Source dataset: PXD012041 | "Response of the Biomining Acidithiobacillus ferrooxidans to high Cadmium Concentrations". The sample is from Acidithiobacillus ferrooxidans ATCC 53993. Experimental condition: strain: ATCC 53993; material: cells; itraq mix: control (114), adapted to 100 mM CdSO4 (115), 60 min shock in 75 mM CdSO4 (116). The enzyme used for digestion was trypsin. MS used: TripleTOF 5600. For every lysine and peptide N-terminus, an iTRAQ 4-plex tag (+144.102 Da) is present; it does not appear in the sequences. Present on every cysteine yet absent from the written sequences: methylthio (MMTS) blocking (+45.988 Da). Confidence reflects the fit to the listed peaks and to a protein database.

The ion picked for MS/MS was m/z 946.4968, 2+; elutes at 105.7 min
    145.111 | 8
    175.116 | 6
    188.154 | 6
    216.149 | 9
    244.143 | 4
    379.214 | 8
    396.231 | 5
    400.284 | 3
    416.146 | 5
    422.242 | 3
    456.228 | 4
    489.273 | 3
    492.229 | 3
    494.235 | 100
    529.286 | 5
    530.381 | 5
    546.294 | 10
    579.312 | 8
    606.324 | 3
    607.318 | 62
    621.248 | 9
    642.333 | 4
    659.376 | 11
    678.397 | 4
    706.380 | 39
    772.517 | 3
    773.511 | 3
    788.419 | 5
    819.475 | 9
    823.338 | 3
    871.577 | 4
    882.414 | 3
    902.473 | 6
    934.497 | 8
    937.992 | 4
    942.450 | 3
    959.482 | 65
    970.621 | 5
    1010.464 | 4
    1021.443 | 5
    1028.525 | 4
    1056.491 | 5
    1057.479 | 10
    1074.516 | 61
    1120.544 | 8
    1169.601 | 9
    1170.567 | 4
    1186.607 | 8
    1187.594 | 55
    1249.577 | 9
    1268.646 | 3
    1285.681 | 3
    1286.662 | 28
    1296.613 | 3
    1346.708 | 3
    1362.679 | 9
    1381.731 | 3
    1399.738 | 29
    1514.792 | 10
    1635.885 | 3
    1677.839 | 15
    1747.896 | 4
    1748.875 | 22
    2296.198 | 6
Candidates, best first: {"AYDLVLNGNEIGGGSIR": "99%"}
Modified residues: only the fixed ones; Formula: C79[13C]3H134N23[15N]O27; Monoisotopic mass: 1890.9921 Da; Backbone bonds with an ion: 13 of 16; Source protein: Aspartate--tRNA(Asp/Asn) ligase (aspS, B5EJL3); Measured neutral mass: 1890.979 Da; Order taken from the database: G13-I16
Identified fragments:
y1 175.12
a1 188.15
b1 216.15
b2 379.21
y5 489.27
b3 494.24
y6 546.29
b4 607.32
y7 659.38
b5 706.38
y8 788.42
b6 819.48
y9 902.47
parent-17^2+ 937.99
y10-17 942.45
y10 959.48
y11-17 1056.49
y12-17 1169.60
y12 1186.61
y13-17 1268.65
y13 1285.68
b11 1346.71
y14-17 1381.73